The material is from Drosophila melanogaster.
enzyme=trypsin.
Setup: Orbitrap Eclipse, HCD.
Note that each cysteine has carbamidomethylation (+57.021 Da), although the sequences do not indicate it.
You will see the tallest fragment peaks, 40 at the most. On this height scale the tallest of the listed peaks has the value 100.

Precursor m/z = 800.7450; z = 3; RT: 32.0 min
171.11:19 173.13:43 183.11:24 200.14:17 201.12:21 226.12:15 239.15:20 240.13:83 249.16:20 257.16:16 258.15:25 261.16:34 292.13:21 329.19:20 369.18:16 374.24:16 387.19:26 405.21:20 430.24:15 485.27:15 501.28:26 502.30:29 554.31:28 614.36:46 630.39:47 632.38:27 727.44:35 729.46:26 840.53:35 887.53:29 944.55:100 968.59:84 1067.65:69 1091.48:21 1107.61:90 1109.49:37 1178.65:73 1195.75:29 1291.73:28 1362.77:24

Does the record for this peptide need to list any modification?
Negative.

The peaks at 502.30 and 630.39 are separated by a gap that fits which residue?
The spacing comes out at 128.09. That corresponds to lysine (K), residue mass 128.09.

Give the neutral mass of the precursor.
With 1.00728 as the proton mass, (m/z − 1.00728) × 3 = 2399.213 Da.

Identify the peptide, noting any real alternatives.
1) EKEATACTFALAYGSAVKQINK (confidence 99%)

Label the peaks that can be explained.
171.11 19 internal AV
173.13 43 unknown
183.11 24 unknown
200.14 17 unknown
201.12 21 unknown
226.12 15 unknown
239.15 20 unknown
240.13 83 b2-H2O
249.16 20 unknown
257.16 16 internal KQ
258.15 25 b2
261.16 34 y2
292.13 21 internal AYG
329.19 20 unknown
369.18 16 b3-H2O
374.24 16 y3
387.19 26 b3
405.21 20 internal LAYG
430.24 15 unknown
485.27 15 y4-NH3
501.28 26 unknown
502.30 29 y4
554.31 28 y10 2+
614.36 46 unknown
630.39 47 y5
632.38 27 unknown
727.44 35 unknown
729.46 26 y6
840.53 35 unknown
887.53 29 y8
944.55 100 y9
968.59 84 unknown
1067.65 69 unknown
1091.48 21 b10-H2O
1107.61 90 y10
1109.49 37 b10
1178.65 73 y11
1195.75 29 unknown
1291.73 28 y12
1362.77 24 y13